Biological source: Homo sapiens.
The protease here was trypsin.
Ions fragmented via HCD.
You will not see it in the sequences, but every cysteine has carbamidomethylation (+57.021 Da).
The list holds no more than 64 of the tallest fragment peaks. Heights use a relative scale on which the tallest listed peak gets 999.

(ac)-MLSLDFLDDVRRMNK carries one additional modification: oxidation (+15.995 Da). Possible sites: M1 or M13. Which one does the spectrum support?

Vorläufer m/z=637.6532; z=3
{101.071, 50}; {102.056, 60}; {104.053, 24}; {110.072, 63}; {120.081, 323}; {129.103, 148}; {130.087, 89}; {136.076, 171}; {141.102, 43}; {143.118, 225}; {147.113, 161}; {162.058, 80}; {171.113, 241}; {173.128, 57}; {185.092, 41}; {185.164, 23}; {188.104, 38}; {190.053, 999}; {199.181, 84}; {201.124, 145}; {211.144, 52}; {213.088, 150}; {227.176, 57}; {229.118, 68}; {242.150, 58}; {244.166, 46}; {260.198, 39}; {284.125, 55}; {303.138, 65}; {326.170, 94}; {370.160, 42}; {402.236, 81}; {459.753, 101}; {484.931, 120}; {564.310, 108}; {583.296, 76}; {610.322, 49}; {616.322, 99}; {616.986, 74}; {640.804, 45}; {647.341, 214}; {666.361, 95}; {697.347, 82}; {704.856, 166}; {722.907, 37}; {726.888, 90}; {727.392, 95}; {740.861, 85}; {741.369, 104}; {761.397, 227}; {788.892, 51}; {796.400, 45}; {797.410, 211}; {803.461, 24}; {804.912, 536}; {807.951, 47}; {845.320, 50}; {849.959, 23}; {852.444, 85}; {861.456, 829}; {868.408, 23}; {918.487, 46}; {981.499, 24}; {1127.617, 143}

The site turns out to be M1: (ac)-M(ox)LSLDFLDDVRRMNK. The assignment to M1 agrees with b1 at 190.053, y13^2 at 804.912 and y14^2 at 861.456, while the assignment to M13 does not.

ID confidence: 99%
Ions assigned:
imm M 104.053
imm F 120.081
y1-18 129.103
y1-17 130.087
y1 147.113
a1 162.058
int(LS-28) 173.128
b1 190.053
int(LS) 201.124
int(LD) 229.118
b2 303.138
b3-64 326.170
y6^2 402.236
y7^2 459.753
p-64^3 616.322
y10^2 647.341
y11^2 704.856
y12^2 761.397
y13-17^2 796.400
y6 803.461
y13^2 804.912
y14-18^2 852.444
y14^2 861.456
y7 918.487